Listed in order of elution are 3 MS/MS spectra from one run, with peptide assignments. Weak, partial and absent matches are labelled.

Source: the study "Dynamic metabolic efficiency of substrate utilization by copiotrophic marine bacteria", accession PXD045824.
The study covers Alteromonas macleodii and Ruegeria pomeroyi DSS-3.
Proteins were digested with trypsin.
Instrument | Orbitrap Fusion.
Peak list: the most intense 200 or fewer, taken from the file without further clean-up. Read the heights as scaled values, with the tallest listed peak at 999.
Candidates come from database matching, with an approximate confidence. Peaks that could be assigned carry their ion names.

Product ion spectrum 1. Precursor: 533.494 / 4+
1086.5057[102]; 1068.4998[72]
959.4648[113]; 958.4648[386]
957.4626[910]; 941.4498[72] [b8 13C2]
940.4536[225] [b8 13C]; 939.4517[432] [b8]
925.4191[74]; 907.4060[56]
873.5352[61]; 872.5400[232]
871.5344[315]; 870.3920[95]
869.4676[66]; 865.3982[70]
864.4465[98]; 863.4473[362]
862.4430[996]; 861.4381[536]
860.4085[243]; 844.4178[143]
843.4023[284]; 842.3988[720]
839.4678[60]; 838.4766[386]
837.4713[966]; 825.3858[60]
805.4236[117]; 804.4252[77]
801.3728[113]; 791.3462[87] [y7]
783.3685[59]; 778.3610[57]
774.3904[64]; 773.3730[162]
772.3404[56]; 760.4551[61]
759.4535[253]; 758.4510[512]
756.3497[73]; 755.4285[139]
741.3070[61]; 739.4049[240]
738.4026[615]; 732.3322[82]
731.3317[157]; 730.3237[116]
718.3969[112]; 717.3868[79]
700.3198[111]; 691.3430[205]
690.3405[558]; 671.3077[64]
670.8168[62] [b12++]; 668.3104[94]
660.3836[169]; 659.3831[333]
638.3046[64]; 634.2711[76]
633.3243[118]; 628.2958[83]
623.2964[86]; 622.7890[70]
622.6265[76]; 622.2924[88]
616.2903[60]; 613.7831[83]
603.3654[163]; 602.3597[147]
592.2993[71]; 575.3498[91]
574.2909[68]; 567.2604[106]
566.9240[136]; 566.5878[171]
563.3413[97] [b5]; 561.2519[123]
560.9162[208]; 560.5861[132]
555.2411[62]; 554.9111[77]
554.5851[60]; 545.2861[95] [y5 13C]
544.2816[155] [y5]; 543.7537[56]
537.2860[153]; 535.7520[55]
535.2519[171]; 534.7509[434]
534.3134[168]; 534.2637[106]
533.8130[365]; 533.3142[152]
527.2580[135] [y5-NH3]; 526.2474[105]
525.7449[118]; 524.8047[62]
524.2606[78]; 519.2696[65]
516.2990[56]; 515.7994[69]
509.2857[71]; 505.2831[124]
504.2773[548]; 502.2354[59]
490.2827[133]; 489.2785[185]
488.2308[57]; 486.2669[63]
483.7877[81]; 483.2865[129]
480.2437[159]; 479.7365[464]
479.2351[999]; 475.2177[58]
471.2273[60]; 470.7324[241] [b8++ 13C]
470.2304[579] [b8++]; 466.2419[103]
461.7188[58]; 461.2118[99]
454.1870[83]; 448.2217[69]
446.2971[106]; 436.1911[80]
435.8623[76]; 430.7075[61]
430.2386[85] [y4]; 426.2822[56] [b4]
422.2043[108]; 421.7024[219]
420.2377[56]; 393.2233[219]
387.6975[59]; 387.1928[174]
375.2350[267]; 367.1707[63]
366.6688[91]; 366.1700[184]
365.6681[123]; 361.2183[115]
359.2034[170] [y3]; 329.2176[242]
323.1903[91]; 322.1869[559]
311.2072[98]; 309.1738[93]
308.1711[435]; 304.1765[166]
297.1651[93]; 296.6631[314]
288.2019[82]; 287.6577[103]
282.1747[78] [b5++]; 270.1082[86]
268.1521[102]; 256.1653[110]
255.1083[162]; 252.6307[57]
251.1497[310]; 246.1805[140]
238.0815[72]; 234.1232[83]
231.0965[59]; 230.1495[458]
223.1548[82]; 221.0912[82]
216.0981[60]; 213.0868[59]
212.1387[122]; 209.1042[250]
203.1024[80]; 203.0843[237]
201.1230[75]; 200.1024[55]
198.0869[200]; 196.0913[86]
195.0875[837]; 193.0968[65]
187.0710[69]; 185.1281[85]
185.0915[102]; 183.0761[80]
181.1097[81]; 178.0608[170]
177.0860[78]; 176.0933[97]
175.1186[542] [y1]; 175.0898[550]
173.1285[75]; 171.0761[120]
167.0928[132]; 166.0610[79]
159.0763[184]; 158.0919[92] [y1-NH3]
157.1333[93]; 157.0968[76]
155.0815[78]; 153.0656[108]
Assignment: RGVLHMMNN(+0.98)TGQSC(+57.02)NAPSR (unlikely, 35%); else RGVLHMMNNTGQ(+0.98)SC(+57.02)NAPSR (unlikely, 20%); else RGVLHMMN(+0.98)NTGQSC(+57.02)NAPSR (unlikely, 10%); else another sequence or form (unlikely, 35%)
Measured neutral mass: 2129.947 Da

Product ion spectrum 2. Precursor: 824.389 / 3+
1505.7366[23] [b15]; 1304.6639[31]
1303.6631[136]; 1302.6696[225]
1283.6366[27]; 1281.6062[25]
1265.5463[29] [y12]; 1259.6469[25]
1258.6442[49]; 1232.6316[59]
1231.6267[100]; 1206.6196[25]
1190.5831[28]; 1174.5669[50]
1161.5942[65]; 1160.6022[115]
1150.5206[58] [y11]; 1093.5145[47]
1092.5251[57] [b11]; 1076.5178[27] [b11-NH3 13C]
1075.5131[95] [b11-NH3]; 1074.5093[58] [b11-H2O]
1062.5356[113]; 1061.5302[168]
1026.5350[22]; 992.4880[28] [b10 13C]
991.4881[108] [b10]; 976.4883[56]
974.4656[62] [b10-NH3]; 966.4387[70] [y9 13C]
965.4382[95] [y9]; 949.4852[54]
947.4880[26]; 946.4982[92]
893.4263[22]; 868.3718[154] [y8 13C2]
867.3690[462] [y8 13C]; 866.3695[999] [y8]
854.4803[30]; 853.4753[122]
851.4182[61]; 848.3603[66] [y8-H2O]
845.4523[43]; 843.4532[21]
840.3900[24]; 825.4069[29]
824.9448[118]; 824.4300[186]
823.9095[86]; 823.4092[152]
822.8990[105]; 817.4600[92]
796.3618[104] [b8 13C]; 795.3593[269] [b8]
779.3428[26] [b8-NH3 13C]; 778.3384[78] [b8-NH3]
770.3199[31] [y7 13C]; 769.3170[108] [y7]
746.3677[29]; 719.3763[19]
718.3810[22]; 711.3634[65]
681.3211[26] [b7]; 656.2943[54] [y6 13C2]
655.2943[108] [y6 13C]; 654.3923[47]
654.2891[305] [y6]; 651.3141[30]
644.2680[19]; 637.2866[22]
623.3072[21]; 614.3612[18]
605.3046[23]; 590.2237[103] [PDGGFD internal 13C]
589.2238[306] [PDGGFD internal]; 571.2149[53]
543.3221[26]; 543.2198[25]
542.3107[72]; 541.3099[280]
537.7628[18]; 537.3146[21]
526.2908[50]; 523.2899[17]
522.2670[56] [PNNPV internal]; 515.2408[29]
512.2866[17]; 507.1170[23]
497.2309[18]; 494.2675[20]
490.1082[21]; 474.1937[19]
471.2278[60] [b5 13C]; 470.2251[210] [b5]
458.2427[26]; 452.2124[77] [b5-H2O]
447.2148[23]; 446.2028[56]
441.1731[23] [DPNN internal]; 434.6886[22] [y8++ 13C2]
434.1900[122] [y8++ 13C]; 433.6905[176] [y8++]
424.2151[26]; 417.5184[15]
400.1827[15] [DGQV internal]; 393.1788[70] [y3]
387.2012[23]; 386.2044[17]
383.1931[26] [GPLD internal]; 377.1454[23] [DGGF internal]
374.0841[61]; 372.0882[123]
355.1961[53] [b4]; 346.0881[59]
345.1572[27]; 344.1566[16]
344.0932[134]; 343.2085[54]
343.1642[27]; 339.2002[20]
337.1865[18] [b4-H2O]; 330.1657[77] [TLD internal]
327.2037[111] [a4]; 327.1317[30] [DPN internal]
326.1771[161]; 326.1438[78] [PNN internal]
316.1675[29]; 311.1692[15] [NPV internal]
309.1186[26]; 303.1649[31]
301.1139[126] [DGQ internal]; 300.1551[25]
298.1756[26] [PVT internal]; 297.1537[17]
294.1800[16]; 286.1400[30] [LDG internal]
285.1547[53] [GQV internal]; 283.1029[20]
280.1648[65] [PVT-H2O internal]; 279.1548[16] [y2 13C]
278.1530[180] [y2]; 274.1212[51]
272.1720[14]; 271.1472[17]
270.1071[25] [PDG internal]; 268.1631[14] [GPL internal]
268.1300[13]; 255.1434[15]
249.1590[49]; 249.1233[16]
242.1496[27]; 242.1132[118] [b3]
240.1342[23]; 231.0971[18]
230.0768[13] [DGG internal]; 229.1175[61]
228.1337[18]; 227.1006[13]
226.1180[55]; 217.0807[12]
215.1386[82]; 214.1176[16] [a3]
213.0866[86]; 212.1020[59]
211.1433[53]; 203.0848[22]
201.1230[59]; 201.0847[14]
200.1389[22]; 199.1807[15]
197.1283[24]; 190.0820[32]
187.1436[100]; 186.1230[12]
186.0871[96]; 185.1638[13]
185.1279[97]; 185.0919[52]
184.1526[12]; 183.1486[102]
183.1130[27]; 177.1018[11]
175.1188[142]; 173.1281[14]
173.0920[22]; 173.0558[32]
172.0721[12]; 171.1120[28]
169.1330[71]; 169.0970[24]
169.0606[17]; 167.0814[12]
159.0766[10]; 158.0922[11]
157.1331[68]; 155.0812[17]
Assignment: SGPLDPNNPVTLDGQVPDGGFDMK as its M+1 isotope (confident, 99%)
Molecular formula: C106H164N28O38S | Theoretical neutral mass: 2469.1482 Da | Bonds covered: 15 of 23 | Protein match: Uncharacterized protein (SPO1977, Q5LRZ3) | Measured neutral mass: 2470.145 Da (M+1 peak) | Order not fixed by the main ion series: S1-P3, P6-N7, P9-V10, G14-Q15, G19-F21, M23-K24

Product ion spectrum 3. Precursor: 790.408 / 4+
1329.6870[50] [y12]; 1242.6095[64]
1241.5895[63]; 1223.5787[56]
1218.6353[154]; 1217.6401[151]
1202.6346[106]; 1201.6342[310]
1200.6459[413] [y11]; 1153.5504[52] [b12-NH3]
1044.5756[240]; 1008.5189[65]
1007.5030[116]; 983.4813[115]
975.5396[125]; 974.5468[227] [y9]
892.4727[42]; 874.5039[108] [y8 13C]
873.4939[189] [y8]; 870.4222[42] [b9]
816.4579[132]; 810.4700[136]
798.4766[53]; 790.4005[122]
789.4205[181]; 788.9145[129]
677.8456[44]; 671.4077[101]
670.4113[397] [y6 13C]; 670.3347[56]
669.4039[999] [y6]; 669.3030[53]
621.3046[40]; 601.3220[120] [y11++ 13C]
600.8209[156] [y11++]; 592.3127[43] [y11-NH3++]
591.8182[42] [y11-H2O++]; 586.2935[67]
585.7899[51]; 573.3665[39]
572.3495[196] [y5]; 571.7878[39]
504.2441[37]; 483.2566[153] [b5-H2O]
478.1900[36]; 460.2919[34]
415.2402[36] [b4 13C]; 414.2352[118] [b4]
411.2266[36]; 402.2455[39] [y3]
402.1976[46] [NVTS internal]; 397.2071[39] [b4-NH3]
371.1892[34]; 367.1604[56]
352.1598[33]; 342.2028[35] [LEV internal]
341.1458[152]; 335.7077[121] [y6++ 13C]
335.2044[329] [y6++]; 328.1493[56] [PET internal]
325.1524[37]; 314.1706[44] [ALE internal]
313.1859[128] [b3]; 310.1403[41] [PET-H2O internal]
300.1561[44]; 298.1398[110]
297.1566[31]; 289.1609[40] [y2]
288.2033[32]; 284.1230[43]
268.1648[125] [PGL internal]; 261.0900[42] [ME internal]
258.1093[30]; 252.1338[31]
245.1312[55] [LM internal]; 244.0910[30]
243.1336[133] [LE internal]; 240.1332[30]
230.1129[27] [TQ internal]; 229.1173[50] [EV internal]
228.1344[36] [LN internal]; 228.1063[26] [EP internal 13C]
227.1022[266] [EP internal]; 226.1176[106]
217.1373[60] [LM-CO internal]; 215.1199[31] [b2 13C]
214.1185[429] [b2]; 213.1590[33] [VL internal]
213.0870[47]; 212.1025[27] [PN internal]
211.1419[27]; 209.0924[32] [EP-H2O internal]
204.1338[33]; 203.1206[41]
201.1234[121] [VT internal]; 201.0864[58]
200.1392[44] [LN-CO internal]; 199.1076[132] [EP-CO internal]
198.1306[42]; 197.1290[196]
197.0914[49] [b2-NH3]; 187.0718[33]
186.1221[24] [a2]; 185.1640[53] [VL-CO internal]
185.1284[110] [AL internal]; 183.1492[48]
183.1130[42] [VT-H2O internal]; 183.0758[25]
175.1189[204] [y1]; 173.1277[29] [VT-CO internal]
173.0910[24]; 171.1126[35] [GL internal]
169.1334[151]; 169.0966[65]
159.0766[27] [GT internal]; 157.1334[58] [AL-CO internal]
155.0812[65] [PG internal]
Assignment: VNVTSPNGTTQAALEVLMEPETGFPGLLNR as its M+3 isotope (confident, 98%)
Molecular formula: C137H223N37O46S | Theoretical neutral mass: 3154.5969 Da | Bonds covered: 13 of 29 | Protein match: Pyrroline-5-carboxylate reductase (proC, Q5LUZ1) | Measured neutral mass: 3157.603 Da (M+3 peak) | Order not fixed by the main ion series: V1-N2, S5-T9, T10-M18, P20-E21, G23-F24, G26-L27